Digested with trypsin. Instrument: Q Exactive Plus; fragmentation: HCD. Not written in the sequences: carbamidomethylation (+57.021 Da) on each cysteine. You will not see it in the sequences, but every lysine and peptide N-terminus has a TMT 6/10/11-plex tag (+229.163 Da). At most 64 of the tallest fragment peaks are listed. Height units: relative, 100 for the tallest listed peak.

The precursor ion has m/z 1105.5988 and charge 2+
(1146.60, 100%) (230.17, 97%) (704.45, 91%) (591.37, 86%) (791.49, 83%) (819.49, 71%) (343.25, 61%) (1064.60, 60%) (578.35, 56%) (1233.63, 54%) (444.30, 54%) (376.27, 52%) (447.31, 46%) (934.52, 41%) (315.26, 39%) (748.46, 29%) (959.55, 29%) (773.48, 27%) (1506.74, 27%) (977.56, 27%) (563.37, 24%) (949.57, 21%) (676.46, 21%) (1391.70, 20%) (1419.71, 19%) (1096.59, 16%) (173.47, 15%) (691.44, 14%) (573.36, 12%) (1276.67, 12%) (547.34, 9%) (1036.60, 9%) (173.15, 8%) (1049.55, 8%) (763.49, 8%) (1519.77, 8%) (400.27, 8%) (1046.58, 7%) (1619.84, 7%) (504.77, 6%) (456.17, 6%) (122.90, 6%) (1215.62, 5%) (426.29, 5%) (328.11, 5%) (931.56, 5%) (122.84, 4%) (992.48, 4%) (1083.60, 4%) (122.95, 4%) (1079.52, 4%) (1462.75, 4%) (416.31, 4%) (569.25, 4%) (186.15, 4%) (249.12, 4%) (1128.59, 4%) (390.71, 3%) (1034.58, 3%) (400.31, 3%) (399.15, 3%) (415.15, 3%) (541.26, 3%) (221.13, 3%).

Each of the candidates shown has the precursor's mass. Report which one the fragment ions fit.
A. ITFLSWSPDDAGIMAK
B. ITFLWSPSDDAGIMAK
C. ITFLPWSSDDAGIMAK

Choose A, ITFLSWSPDDAGIMAK. Matching the b and y ions to the spectrum gives 24 for A, 20 for B and 18 for C.

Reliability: near certain
Fragment matches: y1 = 376.27, y2 = 447.31, y3 = 578.35, y4 = 691.44, y5 = 748.46, y6 = 819.49, y7 = 934.52, y8 = 1049.55, y9 = 1146.60, y10 = 1233.63, y11 = 1419.71, y12 = 1506.74, y13 = 1619.84, b1 = 343.25, b2 = 444.30, b3 = 591.37, b4 = 704.45, b5 = 791.49, b6 = 977.56, b7 = 1064.60, b9 = 1276.67, b10 = 1391.70, b11 = 1462.75, b12 = 1519.77, y9-H2O = 1128.59, y10-H2O = 1215.62, b2-H2O = 426.29, b3-H2O = 573.36, b5-H2O = 773.48, b6-H2O = 959.55, b7-H2O = 1046.58, a1 = 315.26, a2 = 416.31, a3 = 563.37, a4 = 676.46, a5 = 763.49, a6 = 949.57, a7 = 1036.60, p-H2O(2+) = 1096.59, internal TF-CO = 221.13, internal TF = 249.12, internal PDD = 328.11, internal PDDA = 399.15, internal SPDD = 415.15, internal PDDAG = 456.17, internal PDDAGI = 569.25, tag ion = 230.17